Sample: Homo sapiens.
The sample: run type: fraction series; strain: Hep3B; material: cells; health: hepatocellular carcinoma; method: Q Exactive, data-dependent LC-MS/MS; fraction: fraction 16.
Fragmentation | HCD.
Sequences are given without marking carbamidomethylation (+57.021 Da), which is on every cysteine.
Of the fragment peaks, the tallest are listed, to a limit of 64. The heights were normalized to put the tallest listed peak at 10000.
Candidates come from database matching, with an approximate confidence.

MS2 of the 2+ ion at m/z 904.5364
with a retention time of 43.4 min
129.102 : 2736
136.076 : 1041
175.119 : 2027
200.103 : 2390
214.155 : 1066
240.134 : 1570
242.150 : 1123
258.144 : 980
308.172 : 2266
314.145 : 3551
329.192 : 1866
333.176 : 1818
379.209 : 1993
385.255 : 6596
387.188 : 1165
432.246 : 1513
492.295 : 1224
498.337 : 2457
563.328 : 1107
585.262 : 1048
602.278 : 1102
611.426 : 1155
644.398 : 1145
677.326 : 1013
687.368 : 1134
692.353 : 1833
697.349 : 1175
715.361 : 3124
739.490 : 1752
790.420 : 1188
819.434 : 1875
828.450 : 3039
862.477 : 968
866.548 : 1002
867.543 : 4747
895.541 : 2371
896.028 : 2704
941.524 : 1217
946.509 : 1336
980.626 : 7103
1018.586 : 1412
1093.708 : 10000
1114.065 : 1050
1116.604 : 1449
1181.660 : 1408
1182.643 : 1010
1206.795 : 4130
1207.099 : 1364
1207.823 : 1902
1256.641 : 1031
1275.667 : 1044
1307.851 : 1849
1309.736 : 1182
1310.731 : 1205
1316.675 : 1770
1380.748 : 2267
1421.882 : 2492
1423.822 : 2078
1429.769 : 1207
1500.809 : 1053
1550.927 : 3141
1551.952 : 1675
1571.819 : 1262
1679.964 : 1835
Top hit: KEENTIILQQLLPLR
Reliability: high
Calculated monoisotopic mass: 1807.0567 Da
Error: +0.8 ppm
Protein match: Neurolysin, mitochondrial (NLN, Q9BYT8)
Protein positions: 273-287
Protein's organism: Homo sapiens
Observed mass: 1807.058 Da
Ions assigned:
- 175.12: y1
- 385.26: y3
- 498.34: y4
- 611.43: y5
- 739.49: y6
- 867.54: y7
- 980.63: y8
- 1093.71: y9
- 1206.80: y10
- 1307.85: y11
- 1421.88: y12
- 1550.93: y13
- 1679.96: y14
- 258.14: b2
- 387.19: b3
- 602.28: b5
- 715.36: b6
- 828.45: b7
- 941.52: b8
- 1310.73: b11
- 1423.82: b12
- 240.13: b2-H2O
- 697.35: b6-H2O
- 687.37: a6
- 895.54: p-H2O++
- 896.03: p-NH3++
- 214.16: internal-LQ-CO
- 242.15: internal-LQ